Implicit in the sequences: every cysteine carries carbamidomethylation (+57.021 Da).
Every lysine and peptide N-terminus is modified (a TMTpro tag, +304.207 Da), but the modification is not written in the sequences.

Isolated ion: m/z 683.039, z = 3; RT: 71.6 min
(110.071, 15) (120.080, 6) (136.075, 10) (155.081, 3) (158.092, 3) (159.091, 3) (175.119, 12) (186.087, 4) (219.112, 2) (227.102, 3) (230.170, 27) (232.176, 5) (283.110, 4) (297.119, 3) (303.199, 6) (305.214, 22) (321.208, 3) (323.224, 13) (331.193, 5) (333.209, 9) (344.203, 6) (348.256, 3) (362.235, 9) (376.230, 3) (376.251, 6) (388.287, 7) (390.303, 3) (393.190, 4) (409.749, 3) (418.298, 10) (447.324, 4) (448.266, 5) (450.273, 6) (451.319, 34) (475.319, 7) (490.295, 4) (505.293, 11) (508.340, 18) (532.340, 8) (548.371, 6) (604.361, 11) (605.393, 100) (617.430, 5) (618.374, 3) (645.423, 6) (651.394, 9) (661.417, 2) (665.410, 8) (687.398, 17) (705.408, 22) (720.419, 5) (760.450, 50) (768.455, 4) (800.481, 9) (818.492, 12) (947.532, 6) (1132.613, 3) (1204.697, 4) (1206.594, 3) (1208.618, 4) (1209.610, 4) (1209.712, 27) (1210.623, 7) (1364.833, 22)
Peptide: AEVTLEGQM[+15.9949]YPGK
Match probability: 99%
Molecular formula: C78[13C]14H149N17[15N]4O28S
Theoretical neutral mass: 2046.0953 Da
Matched intensity: 46%
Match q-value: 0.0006
Stretches of unproven order: G7-Q8
Peaks accounted for: 136.075 (Y immonium), 155.081 (int(PG)), 158.092 (int(GQ-CO)), 186.087 (int(GQ)), 303.199 (y3++), 305.214 (intact tag), 348.256 (a1), 376.251 (b1), 451.319 (y1), 505.293 (b2), 508.340 (y2), 604.361 (b3), 605.393 (y3), 687.398 (b4-H2O), 705.408 (b4), 768.455 (y4), 800.481 (b5-H2O), 818.492 (b5), 947.532 (b6), 1132.613 (b8)

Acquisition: Sample origin: Mus musculus. Recorded for this sample: material: chondrocytes; extract: total protein (unenriched); fraction: 12. Enzymatic digestion was performed using trypsin. Spectrometer: Orbitrap Fusion Lumos.